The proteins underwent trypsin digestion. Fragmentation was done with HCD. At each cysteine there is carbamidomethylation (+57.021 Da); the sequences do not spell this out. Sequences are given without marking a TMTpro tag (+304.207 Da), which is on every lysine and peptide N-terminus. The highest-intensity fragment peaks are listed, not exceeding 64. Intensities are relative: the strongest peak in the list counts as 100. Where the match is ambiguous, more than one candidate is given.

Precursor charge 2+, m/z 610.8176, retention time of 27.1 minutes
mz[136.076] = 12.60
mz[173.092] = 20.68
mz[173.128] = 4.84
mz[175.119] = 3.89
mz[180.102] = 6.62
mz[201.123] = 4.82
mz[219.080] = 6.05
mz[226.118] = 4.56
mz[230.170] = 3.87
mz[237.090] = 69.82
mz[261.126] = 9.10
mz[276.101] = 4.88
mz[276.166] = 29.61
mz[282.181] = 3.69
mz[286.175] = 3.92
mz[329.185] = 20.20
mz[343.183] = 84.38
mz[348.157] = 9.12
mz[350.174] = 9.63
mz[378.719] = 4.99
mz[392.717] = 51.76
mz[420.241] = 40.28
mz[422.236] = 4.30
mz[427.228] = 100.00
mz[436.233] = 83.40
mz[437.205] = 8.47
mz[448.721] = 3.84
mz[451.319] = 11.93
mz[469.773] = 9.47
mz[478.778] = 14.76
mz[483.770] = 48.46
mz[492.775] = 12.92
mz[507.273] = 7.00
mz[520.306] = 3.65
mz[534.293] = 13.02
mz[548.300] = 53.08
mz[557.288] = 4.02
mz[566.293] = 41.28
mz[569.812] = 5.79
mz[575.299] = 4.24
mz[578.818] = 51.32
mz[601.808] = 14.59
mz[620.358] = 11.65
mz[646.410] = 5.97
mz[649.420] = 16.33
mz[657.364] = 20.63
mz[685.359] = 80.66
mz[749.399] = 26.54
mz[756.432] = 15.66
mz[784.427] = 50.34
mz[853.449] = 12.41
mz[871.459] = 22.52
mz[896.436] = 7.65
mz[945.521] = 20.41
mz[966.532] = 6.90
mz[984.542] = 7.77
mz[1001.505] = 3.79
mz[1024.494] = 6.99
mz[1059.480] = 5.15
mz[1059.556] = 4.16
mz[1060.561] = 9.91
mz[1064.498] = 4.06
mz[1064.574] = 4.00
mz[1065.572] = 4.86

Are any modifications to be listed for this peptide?
Yes; oxidation on M7.

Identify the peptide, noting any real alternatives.
DQHVSIM(+15.99)A
Estimated probability: 0.99
Also possible: -

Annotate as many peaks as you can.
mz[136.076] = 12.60 ?
mz[173.092] = 20.68 y2-CH4SO+
mz[173.128] = 4.84 SI-CO internal
mz[175.119] = 3.89 ?
mz[180.102] = 6.62 ?
mz[201.123] = 4.82 SI internal
mz[219.080] = 6.05 y2-H2O+
mz[226.118] = 4.56 ?
mz[230.170] = 3.87 ?
mz[237.090] = 69.82 y2+
mz[261.126] = 9.10 IM(+15.99) internal
mz[276.101] = 4.88 ?
mz[276.166] = 29.61 ?
mz[282.181] = 3.69 ?
mz[286.175] = 3.92 y3-CH4SO+
mz[329.185] = 20.20 ?
mz[343.183] = 84.38 ?
mz[348.157] = 9.12 SIM(+15.99) internal
mz[350.174] = 9.63 y3+
mz[378.719] = 4.99 ?
mz[392.717] = 51.76 b4++
mz[420.241] = 40.28 b1+
mz[422.236] = 4.30 ?
mz[427.228] = 100.00 b5-H2O++
mz[436.233] = 83.40 b5++
mz[437.205] = 8.47 y4+
mz[448.721] = 3.84 ?
mz[451.319] = 11.93 ?
mz[469.773] = 9.47 ?
mz[478.778] = 14.76 ?
mz[483.770] = 48.46 b6-H2O++
mz[492.775] = 12.92 b6++
mz[507.273] = 7.00 ?
mz[520.306] = 3.65 a2+
mz[534.293] = 13.02 ?
mz[548.300] = 53.08 b2+
mz[557.288] = 4.02 b7-H2O++
mz[566.293] = 41.28 b7++
mz[569.812] = 5.79 ?
mz[575.299] = 4.24 ?
mz[578.818] = 51.32 prec-CH4SO++
mz[601.808] = 14.59 prec-H2O++
mz[620.358] = 11.65 ?
mz[646.410] = 5.97 ?
mz[649.420] = 16.33 ?
mz[657.364] = 20.63 a3+
mz[685.359] = 80.66 b3+
mz[749.399] = 26.54 ?
mz[756.432] = 15.66 a4+
mz[784.427] = 50.34 b4+
mz[853.449] = 12.41 b5-H2O+
mz[871.459] = 22.52 b5+
mz[896.436] = 7.65 ?
mz[945.521] = 20.41 ?
mz[966.532] = 6.90 b6-H2O+
mz[984.542] = 7.77 b6+
mz[1001.505] = 3.79 ?
mz[1024.494] = 6.99 ?
mz[1059.480] = 5.15 ?
mz[1059.556] = 4.16 ?
mz[1060.561] = 9.91 ?
mz[1064.498] = 4.06 ?
mz[1064.574] = 4.00 ?
mz[1065.572] = 4.86 ?

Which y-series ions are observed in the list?
y2, y3 and y4.